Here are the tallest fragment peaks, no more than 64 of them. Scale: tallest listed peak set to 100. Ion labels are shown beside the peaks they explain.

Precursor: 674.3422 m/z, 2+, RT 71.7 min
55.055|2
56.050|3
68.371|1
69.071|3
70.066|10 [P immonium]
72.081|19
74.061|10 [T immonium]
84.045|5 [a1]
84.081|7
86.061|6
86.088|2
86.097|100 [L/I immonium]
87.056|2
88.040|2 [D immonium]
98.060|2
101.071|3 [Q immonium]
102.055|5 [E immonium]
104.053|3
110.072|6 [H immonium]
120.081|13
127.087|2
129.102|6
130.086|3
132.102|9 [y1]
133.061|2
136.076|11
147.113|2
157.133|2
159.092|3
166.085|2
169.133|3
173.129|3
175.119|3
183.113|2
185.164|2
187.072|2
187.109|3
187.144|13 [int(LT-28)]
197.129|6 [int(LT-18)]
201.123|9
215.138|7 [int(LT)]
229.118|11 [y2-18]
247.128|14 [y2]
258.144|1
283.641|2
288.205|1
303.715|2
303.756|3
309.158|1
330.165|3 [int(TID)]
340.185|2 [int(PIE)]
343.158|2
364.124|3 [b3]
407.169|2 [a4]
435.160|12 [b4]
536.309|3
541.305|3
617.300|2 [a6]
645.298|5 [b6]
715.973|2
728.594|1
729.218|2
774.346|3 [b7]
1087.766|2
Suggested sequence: [-17.0265]-QDHAPIELTIDL
Estimated probability: 99%
Modified residues: cyclisation to pyroglutamate on the N-terminus; Formula: C60H94N14O21; Calculated monoisotopic mass: 1346.6718 Da; Error: -1.4 ppm; Intensity explained: 61%

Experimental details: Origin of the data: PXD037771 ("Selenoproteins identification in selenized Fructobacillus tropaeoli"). Material from Fructobacillus tropaeoli was analysed. The sample: strain: CRL 2034; material: cell-free extract; medium: MRSf; time: 24 h growth; extract: size-exclusion chromatography selenium peak fraction, trypsin digest. The proteins had been digested by trypsin. Data were collected with HCD fragmentation on Q Exactive HF.